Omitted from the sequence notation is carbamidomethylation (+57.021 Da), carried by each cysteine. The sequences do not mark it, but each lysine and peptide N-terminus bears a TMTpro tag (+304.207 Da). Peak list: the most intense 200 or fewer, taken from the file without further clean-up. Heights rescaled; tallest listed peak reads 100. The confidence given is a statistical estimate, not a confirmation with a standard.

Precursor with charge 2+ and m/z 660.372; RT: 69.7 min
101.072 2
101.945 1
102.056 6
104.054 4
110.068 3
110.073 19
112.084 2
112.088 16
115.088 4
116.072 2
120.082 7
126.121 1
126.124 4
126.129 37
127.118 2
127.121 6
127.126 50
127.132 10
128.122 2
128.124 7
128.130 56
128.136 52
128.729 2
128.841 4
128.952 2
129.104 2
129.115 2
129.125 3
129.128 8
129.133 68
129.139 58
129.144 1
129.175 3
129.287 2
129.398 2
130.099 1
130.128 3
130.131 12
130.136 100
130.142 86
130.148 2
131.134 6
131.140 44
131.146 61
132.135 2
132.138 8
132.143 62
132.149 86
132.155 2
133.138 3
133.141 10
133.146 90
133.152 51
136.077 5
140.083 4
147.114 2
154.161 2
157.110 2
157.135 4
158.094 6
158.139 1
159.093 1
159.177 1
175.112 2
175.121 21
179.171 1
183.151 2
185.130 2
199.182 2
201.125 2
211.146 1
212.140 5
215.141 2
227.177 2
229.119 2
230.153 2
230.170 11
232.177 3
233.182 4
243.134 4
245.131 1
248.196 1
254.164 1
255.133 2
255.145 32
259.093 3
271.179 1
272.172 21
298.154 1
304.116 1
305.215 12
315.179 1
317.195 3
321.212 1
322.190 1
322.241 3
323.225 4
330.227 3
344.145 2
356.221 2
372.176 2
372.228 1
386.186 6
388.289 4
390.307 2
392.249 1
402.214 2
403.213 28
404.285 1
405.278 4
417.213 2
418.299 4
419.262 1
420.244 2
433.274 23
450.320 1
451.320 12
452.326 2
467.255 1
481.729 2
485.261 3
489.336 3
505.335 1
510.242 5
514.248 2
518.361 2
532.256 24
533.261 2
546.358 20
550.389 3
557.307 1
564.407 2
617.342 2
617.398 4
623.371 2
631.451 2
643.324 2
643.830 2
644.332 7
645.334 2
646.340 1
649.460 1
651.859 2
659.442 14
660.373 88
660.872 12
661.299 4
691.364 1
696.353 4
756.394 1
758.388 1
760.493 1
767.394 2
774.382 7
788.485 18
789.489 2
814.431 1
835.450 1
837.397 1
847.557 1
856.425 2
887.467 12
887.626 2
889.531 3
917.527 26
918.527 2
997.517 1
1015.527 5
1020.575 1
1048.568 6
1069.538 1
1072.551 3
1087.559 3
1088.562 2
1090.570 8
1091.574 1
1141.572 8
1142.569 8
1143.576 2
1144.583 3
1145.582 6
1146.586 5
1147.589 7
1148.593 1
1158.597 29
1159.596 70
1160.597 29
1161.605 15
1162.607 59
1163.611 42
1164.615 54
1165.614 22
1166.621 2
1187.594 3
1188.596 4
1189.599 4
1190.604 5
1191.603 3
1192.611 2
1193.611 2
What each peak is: 175.121 (y1) | 272.172 (y2) | 403.213 (y3) | 532.256 (y4) | 774.382 (y6) | 887.467 (y7) | 433.274 (b1) | 546.358 (b2) | 788.485 (b4) | 917.527 (b5) | 1048.568 (b6) | 157.110 (y1-18) | 158.094 (y1-17) | 254.164 (y2-18) | 255.145 (y2-17) | 386.186 (y3-17) | 514.248 (y4-18) | 405.278 (a1) | 518.361 (a2) | 631.451 (a3) | 760.493 (a4) | 889.531 (a5) | 1020.575 (a6) | 651.859 (parent-17^2+) | 660.373 (parent^2+) | 356.221 (int(LLE)) | 372.176 (int(LEE)) | 485.261 (int(LLEE)) | 101.072 (immonium Q) | 102.056 (immonium E) | 104.054 (immonium M) | 112.088 (immonium R-17) | 129.115 (immonium R) | 305.215 (cleaved tag) | 126.121 (reporter ion) | 126.124 (reporter ion) | 126.129 (reporter ion) | 127.118 (reporter ion) | 127.121 (reporter ion) | 127.126 (reporter ion) | 127.132 (reporter ion) | 128.122 (reporter ion) | 128.124 (reporter ion) | 128.130 (reporter ion) | 128.136 (reporter ion) | 129.125 (reporter ion) | 129.128 (reporter ion) | 129.133 (reporter ion) | 129.139 (reporter ion) | 129.144 (reporter ion) | 130.128 (reporter ion) | 130.131 (reporter ion) | 130.136 (reporter ion) | 130.142 (reporter ion) | 130.148 (reporter ion) | 131.134 (reporter ion) | 131.140 (reporter ion) | 131.146 (reporter ion) | 132.135 (reporter ion) | 132.138 (reporter ion) | 132.143 (reporter ion) | 132.149 (reporter ion) | 132.155 (reporter ion) | 133.138 (reporter ion) | 133.141 (reporter ion) | 133.146 (reporter ion) | 133.152 (reporter ion) | 533.261 (y4 isotope) | 660.872 (parent^2+ isotope) | 789.489 (b4 isotope) | 918.527 (b5 isotope)
ID: QLLEEMPR
Confidence in the match: secure, 99%
Modifications: only the fixed ones
Elemental formula: C51[13C]7H99N13[15N]2O17S
Calculated monoisotopic mass: 1318.7240 Da
Matched intensity: 68%
Cleavages seen: 6 of 7
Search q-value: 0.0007
Source protein: Bridging integrator 3 (BIN3, Q9NQY0)

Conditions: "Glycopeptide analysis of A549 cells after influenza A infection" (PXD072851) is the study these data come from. Sample conditions: organism: Homo sapiens; influenza A virus; strain: A549; material: cells; fraction: F14. The digest was prepared with trypsin. Tandem mass spectra were obtained by HCD.